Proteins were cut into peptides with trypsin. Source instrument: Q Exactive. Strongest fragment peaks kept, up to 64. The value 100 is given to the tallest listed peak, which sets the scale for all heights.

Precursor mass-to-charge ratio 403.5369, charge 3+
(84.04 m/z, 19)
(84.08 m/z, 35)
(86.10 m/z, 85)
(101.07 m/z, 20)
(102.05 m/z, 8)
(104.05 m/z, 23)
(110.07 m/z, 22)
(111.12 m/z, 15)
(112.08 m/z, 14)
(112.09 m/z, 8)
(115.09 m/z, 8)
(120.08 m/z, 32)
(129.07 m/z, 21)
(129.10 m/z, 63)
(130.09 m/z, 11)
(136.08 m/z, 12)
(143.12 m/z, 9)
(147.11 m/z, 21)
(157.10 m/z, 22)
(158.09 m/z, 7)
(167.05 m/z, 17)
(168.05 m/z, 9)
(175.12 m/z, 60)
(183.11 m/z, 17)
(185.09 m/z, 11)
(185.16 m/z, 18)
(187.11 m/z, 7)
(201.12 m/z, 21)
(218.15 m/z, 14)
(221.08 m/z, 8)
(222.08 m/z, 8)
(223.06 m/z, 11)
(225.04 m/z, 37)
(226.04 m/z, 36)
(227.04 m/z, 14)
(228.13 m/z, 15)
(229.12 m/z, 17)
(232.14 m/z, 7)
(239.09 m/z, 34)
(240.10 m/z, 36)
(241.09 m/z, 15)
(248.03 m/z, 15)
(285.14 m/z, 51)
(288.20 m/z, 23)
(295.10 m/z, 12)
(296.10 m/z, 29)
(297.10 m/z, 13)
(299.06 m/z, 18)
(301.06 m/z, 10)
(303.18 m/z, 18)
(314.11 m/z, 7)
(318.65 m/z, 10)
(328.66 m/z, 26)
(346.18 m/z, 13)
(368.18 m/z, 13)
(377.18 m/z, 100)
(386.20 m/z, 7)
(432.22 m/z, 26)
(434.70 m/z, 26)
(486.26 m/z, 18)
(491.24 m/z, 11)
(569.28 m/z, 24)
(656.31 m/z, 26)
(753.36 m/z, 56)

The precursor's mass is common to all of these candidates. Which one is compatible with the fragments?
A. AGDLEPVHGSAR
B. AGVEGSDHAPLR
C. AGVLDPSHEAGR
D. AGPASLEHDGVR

Which one? C, AGVLDPSHEAGR. Matched fragment ions of the b and y series: 3 for A, 6 for B, 14 for C and 3 for D.

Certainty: firm, 99%
Assigned peaks:
y7^2 377.18
Imm-L/I 86.10
int. GV-CO 129.10
y1 175.12
y7 753.36
y5^2 285.14
y4 432.22
y6 656.31
y8^2 434.70
y6^2 328.66
y5 569.28
Imm-H 110.07
int. GV 157.10
int. LD-CO 201.12
b2 129.07
a2 101.07
Imm-E-H2O 84.04
y3 303.18
int. LD 229.12
b3 228.13
y7-H2O^2 368.18
int. PS 185.09
y9^2 491.24
Imm-E 102.05
Imm-R-NH3 112.09
y1-NH3 158.09
y2 232.14